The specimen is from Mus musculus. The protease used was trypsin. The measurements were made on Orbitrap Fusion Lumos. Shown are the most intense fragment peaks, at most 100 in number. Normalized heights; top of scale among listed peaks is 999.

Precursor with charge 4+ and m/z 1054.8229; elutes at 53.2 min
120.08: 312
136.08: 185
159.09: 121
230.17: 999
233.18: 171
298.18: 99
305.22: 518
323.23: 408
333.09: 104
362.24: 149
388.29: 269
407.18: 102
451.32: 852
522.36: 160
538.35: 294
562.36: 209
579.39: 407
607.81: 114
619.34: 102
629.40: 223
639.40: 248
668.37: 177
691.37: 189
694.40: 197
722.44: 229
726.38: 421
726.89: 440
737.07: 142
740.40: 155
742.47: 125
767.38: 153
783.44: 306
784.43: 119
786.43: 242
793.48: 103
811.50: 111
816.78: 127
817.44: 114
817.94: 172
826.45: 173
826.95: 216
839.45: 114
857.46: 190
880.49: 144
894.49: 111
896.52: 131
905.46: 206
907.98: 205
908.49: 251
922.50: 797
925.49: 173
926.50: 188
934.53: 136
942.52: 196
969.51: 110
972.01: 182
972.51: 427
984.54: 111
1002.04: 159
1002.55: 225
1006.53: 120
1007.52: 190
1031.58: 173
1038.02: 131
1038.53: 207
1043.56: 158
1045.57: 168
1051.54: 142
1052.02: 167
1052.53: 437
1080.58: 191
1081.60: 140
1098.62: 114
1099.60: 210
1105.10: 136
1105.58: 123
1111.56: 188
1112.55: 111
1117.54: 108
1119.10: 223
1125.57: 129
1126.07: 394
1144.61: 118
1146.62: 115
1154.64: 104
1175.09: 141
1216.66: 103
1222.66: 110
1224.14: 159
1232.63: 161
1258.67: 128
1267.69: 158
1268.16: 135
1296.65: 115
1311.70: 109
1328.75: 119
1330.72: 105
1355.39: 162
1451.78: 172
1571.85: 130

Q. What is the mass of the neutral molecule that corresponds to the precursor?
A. Subtract 1.00728 from the m/z and multiply the result by 4: 4215.262 Da.

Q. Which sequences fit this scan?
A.
#1 [+304.2071]-GFYNRPLSPDLSYQC[+57.0215]FVLASLK[+304.2071]EPMDQK[+304.2071]	99%

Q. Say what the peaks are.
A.
y1+ 451.32
y2+ 579.39
y3+ 694.40
y5+ 922.50
y6+ 1051.54
y11++ 934.53
b1+ 362.24
b5+ 942.52
b10+ 1451.78
b10++ 726.38
b12++ 826.45
b13++ 907.98
b14++ 972.01
b15++ 1052.02
b16++ 1125.57
b17++ 1175.09
y2-NH3+ 562.36
y5-NH3+ 905.46
b5-NH3+ 925.49
b8-NH3+ 1222.66
b12-H2O++ 817.44
b12-NH3++ 817.94
int. PLS 298.18
int. C[+57.0215]FV 407.18
imm(F) 120.08
imm(Y) 136.08
intact tag 305.22
b10++ isotope 726.89
b12++ isotope 826.95
b13++ isotope 908.49

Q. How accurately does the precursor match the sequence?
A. Theoretical m/z = 1054.8152, thus error = +7.3 ppm.

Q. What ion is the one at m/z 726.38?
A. The peak at m/z 726.38 comes from b10++, that is, the first 10 residues (GFYNRPLSPD), charge 2+.